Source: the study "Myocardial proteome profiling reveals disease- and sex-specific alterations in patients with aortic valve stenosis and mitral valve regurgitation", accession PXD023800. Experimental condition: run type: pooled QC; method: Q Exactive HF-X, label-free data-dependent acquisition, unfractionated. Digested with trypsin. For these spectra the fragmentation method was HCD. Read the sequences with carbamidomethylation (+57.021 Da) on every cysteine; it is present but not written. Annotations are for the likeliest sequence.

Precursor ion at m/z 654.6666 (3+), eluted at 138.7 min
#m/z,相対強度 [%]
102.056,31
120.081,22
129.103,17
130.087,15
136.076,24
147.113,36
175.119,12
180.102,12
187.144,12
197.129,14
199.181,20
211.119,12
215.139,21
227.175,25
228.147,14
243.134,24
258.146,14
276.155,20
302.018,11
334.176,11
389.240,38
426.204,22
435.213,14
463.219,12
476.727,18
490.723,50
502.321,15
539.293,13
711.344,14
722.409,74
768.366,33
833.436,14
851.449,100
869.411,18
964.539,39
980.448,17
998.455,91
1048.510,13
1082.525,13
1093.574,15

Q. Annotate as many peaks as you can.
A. {"147.113": "y1+ +K", "276.155": "y2+ +E", "389.240": "y3+ +L", "502.321": "y4+ +I", "722.409": "y6+ +GY", "851.449": "y7+ +E", "964.539": "y8+ +I", "1093.574": "y9+ +E", "228.147": "b2+ +AR", "539.293": "b5+ +PVD", "711.344": "b7+ +DG", "768.366": "b8+ +G", "869.411": "b9+ +T", "435.213": "b9++", "998.455": "b10+ +E", "129.103": "y1-H2O+", "130.087": "y1-NH3+", "258.146": "y2-H2O+", "833.436": "y7-H2O+", "211.119": "b2-NH3+", "426.204": "b9-H2O++", "980.448": "b10-H2O+", "490.723": "b10-H2O++", "197.129": "int(PV)", "199.181": "int(IL-CO)", "215.139": "int(EI-CO)", "227.175": "int(IL)", "243.134": "int(EI)", "334.176": "int(GYI)", "463.219": "int(IEGY)", "102.056": "immonium E", "136.076": "immonium Y"}

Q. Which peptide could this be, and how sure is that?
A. ARPVDDGGTEIEGYILEK (prob. 99%)